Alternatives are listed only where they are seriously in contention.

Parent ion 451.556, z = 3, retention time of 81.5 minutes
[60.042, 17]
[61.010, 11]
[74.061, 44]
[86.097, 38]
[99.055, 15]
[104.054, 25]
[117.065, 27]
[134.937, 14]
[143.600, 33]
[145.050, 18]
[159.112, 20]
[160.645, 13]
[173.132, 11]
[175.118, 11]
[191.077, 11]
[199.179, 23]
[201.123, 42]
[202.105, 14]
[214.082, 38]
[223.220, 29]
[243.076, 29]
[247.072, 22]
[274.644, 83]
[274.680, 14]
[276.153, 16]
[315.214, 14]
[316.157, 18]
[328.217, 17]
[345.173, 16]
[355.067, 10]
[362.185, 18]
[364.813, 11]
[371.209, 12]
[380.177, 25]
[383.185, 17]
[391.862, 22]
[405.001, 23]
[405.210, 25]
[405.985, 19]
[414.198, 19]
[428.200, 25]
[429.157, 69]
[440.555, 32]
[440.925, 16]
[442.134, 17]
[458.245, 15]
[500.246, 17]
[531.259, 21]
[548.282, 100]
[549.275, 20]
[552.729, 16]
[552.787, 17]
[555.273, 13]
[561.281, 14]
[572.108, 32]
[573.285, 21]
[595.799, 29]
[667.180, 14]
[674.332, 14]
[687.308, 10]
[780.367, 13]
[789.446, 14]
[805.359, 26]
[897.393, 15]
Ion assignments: 175.118 = y1 +R | 548.282 = y4 +PFE | 274.644 = y4(2+) | 780.367 = y6 +MT | 561.281 = y9(2+) +LLD | 345.173 = b4 | 573.285 = b6 +LD | 531.259 = y4-17 | 595.799 = y10-18(2+) | 214.082 = b3-18 | 555.273 = b6-18 | 117.065 = a2 | 74.061 = Imm-T | 86.097 = Imm-L/I | 104.054 = Imm-M
Top candidate: GSSLLDMTPFER
Probability correct: 0.90
PTMs: none
Theoretical neutral mass: 1351.6442 Da
Precursor neutral mass: 1351.646 Da
Stretches of unproven order: G1-S3, L5-D6, M7-T8, P9-E11

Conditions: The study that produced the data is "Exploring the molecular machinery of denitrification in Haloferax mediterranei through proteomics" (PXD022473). The sample was obtained from Haloferax mediterranei ATCC 33500. Recorded for this sample: strain: R-4 (ATCC 33500); material: membrane fraction (detergent micelles); genotype: wild type; treatment: anaerobic with 50 mM nitrate (denitrifying); time: 6 days anaerobic incubation; medium: 20% salt water with 0.5% yeast extract; extract: Triton X-100 solubilised membrane proteins; method: reversed-phase peptide LC, positive ESI QTOF, Auto MS/MS. Enzyme used for proteolysis: trypsin. The technique used to fragment the peptides was CID.